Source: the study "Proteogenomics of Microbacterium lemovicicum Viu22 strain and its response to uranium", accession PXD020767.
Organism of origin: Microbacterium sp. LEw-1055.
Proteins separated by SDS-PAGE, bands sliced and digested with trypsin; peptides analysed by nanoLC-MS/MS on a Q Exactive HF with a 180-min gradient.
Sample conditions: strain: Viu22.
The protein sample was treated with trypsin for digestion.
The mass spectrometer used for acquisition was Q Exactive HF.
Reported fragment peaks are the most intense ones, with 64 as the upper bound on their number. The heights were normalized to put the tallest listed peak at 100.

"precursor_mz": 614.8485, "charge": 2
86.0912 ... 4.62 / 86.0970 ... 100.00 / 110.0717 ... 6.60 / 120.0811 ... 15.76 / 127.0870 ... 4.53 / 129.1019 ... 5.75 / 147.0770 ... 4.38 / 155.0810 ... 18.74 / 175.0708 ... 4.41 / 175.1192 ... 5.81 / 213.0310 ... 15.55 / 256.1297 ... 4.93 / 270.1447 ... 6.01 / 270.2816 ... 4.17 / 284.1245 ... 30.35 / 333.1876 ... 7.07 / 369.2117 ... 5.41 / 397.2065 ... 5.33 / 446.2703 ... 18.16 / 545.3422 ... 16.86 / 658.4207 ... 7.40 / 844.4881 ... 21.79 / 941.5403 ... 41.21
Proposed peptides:
#1 SSLPGEIVLTGR	0.99
PTMs: none
Molecular formula: C53H93N15O18
Precursor mass error: +0.1 ppm
Bond coverage: 8 of 11
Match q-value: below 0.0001
Stretches of unproven order: G5-E6, T10-G11
Peak assignments: 175.1192 [y1+], 333.1876 [y3+], 446.2703 [y4+], 545.3422 [y5+], 658.4207 [y6+], 844.4881 [y8+], 941.5403 [y9+], 175.0708 [b2+], 270.1447 [b3-H2O+], 147.0770 [a2+], 127.0870 [int(PG-CO)], 155.0810 [int(PG)], 284.1245 [int(PGE)], 397.2065 [int(LPGE)], 86.0970 [imm. L/I]